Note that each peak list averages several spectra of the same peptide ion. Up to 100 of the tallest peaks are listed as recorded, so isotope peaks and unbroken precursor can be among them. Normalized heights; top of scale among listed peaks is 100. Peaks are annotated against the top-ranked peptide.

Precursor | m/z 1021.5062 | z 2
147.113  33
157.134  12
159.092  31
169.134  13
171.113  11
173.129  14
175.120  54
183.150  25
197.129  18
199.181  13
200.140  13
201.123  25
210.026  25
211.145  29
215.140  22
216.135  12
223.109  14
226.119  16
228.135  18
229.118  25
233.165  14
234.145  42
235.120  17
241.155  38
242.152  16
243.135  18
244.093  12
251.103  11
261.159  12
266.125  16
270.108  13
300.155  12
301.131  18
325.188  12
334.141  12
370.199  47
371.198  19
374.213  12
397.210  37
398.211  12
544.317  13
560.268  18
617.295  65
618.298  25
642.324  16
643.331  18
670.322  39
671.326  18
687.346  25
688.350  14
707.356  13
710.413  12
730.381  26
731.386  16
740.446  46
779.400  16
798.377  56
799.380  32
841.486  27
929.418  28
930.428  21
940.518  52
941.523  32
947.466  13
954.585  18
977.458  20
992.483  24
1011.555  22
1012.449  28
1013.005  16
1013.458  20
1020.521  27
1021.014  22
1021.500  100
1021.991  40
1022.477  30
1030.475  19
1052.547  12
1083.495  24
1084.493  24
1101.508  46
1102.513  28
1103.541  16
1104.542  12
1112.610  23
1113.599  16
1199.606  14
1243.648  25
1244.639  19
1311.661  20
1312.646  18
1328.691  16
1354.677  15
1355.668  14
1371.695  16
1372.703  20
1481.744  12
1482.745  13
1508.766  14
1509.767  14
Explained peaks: y1 +K = 147.113, y2 +S = 234.145, y3 +Y = 397.210, y4 +Y = 560.268, y5 +G = 617.295, y6 +I = 730.381, y8 +PL = 940.518, y9 +A = 1011.555, y10 +T = 1112.610, y11 +M = 1243.648, y12 +Q = 1371.695, y13 +H = 1508.766, b11 = 1312.646, b13 +IG = 1482.745, y2-H2O = 216.135, y12-NH3 = 1354.677, parent-NH3 2+ = 1013.005, parent 2+ = 1021.500, internal PLIGY = 544.317, y3 isotope = 398.211, y5 isotope = 618.298, y6 isotope = 731.386, y8 isotope = 941.523, parent 2+ isotope = 1021.991, parent 2+ 2nd isotope = 1022.477, y10 isotope = 1113.599, y11 isotope = 1244.639, y12-NH3 isotope = 1355.668, y12 isotope = 1372.703, y13 isotope = 1509.767
Candidate sequences: {"LVEY[+28.9902]HQMTAPLIGYYSK": "secure, 99%"}
PTMs: nitrosylation on Y4
Bonds covered: 12 of 16
Source protein: Adenylate kinase (adk, P69441)
Position in protein: 168-184
Stretches of unproven order: L1-Y4, P10-L11

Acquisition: Taxonomy: Escherichia coli. The peptide ions were fragmented by HCD.